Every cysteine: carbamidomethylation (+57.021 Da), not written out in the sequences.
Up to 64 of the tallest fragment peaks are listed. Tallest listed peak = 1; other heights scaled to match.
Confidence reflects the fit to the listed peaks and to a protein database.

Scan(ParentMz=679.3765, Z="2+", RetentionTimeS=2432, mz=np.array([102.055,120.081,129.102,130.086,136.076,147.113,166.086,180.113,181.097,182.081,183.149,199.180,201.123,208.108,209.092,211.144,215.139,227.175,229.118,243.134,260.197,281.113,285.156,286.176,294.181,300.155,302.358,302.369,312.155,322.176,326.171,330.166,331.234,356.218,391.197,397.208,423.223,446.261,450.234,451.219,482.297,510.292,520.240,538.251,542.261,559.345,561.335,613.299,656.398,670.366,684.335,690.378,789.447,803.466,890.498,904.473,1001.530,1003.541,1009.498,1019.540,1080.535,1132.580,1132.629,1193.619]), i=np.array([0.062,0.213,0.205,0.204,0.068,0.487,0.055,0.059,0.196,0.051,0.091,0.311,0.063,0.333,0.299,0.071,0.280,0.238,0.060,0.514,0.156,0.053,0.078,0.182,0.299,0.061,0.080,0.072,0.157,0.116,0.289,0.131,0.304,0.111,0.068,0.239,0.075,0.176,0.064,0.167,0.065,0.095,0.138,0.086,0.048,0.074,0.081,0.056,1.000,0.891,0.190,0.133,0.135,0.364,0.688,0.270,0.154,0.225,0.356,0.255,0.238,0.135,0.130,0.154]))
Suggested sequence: QPLESFPLDALK
How sure: highly likely
Modifications: none
Elemental formula: C63H100N14O19
Calculated mass: 1356.7289 Da
Precursor mass error: +7.0 ppm
Share of listed intensity explained: 74%
Measured neutral mass: 1356.738 Da
Residues the ladder does not order: Q1-P2
Peak identities:
  656.40 y6
  670.37 prec-H2O++
  890.50 y8
  243.13 int. LE
  147.11 y1
  803.47 y7
  1009.50 b9-H2O
  208.11 b2-H2O
  331.23 y3
  209.09 b2-NH3
  326.17 int. PLD
  215.14 int. LE-CO
  1019.54 y9
  397.21 int. PLDA
  1080.54 b10-H2O
  120.08 F immonium
  129.10 y1-H2O
  130.09 y1-NH3
  684.34 b6-H2O
  446.26 y4
  451.22 b4-NH3
  312.16 int. LES-H2O
  260.20 y2
  1193.62 b11-H2O
  1001.53 y9-H2O
  330.17 int. LES
  1132.63 y10
  322.18 b3-NH3
  510.29 int. PLDAL
  183.15 int. PL-CO
  538.25 b5-NH3
  559.35 y5
  211.14 int. PL
  450.23 b4-H2O
  201.12 int. LD-CO
  102.06 E immonium
  300.16 int. LDA
  229.12 int. LD

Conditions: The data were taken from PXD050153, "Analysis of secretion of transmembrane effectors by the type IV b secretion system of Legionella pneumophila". Biological source: Legionella pneumophila. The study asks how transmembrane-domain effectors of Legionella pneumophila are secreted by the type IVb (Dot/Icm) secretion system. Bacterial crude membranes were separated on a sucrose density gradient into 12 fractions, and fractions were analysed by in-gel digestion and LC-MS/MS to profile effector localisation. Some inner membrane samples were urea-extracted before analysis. Digestion of the proteins employed trypsin. Instrument: Q Exactive, HCD.